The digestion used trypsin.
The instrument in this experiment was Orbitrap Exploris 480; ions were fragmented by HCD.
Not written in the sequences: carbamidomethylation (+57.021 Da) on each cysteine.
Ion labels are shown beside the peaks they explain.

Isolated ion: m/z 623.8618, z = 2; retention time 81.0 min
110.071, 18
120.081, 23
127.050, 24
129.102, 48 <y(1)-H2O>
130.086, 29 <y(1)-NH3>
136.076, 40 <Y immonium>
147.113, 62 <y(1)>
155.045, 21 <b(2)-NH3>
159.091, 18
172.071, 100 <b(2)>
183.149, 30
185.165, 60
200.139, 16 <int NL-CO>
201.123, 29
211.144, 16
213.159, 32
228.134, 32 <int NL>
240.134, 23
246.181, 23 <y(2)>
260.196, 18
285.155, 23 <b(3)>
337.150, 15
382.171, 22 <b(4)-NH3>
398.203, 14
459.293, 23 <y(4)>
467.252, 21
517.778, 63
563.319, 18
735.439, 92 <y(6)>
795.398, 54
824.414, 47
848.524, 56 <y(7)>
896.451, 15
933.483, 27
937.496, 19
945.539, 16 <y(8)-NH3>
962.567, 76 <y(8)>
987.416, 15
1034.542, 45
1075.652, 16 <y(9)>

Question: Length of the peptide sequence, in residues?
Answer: The peptide is 11 residues long.

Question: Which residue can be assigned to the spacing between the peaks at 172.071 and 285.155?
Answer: A gap of 113.084 fits leucine or isoleucine (L/I), residue mass 113.084.

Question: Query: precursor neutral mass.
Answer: Evaluating 2 × (m/z − 1.00728) gives 1245.709 Da.

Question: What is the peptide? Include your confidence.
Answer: GNLNLLYNVVK (confidence 0.99)

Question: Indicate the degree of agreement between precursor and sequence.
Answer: From the calculated m/z, 623.8613, an error of +0.7 ppm follows.

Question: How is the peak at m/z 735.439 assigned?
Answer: That peak, m/z 735.439, is y(6): the last 6 residues (LYNVVK), charge 1+.